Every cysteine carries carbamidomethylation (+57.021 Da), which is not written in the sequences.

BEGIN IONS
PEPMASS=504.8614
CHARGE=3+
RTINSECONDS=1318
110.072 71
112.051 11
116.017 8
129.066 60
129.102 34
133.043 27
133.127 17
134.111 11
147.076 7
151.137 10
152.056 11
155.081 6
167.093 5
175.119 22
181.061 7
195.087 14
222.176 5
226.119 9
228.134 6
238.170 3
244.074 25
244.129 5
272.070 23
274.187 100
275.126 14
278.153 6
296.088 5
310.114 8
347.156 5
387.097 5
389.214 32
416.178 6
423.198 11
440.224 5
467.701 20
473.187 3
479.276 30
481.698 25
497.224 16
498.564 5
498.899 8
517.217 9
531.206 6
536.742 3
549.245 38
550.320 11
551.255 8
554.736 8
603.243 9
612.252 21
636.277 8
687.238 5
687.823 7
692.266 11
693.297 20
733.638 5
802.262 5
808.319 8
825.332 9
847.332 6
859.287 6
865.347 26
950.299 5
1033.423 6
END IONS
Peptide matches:
#1 ECDDKGDGSCDVR 0.99
PTMs: only the fixed ones; Elemental formula: C55H89N19O27S2; Monoisotopic mass: 1511.5617 Da; Precursor mass error: +0.5 ppm
Fragment ions: 133.04 (Imm-C(cam)), 175.12 (y1), 244.13 (int DK), 272.07 (b2-18), 274.19 (y2), 275.13 (y4^2+), 347.16 (y6^2+), 387.10 (b3-18), 389.21 (y3), 416.18 (int DDKG), 497.22 (y9^2+), 549.25 (y4), 554.74 (y10^2+), 603.24 (y11-18^2+), 612.25 (y11^2+), 636.28 (y5), 687.24 (b6-18), 692.27 (y12^2+), 693.30 (y6), 802.26 (b7-18), 808.32 (y7), 847.33 (y8-18), 859.29 (b8-18), 865.35 (y8)

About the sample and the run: The sample is from Homo sapiens. Recorded for this sample: strain: HCA2-hTert; material: primary fibroblasts; genotype: wild type; treatment: heavy SILAC labeling (13C6 Arg, 13C6 Lys); time: 4 days of labeling; medium: SILAC MEM with 15% dialyzed FBS; setting: confluent quiescent culture; fraction: 3. Peptides were fragmented with HCD.